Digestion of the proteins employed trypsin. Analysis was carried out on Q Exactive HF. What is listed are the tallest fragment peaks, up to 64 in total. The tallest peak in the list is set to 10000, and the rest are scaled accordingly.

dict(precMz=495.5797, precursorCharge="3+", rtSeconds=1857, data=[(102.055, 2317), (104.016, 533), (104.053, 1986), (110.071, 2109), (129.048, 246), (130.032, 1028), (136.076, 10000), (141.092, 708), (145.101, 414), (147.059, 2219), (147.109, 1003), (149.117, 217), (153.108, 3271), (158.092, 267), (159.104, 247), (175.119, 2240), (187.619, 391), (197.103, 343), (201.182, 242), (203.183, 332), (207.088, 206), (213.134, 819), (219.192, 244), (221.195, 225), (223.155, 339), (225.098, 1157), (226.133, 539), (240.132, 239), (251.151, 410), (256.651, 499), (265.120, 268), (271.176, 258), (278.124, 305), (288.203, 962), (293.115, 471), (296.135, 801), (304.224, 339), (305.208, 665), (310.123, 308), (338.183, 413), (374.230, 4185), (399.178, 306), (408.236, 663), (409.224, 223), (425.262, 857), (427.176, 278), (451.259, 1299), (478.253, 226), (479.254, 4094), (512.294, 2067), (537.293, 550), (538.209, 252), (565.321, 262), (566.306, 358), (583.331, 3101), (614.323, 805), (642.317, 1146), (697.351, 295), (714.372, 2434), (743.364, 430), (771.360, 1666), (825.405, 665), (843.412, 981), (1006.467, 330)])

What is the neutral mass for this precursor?
(m/z − 1.00728) × 3 = 1483.717 Da.

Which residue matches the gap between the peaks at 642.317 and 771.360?
The distance between the peaks is 129.043, which fits the residue mass of glutamate (E), 129.043.

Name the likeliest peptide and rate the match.
* (itraq8)-C(pam)YEMASHLR, fairly high, 90%

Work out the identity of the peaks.
102.055 immonium E, 104.053 immonium M, 110.071 immonium H, 136.076 immonium Y, 158.092 y1-17, 175.119 y1, 197.103 int SH-28, 207.088 int SH-18, 213.134 y3^2+, 223.155 int HL-28, 225.098 int SH, 251.151 int HL, 256.651 y4^2+, 265.120 int YE-28, 271.176 y2-17, 278.124 int ASH-18, 288.203 y2, 293.115 int YE, 296.135 int ASH, 338.183 int SHL, 408.236 y3-17, 425.262 y3, 427.176 int MASH, 451.259 a1, 479.254 b1, 512.294 y4, 565.321 y5-18, 566.306 y5-17, 583.331 y5, 614.323 a2, 642.317 b2, 697.351 y6-17, 714.372 y6, 743.364 a3, 771.360 b3, 825.405 y7-18, 843.412 y7

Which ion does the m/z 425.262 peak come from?
m/z 425.262 is y3: the last 3 residues (HLR), charge 1+.

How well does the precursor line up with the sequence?
The error is -3.1 ppm relative to the theoretical m/z of 495.5812.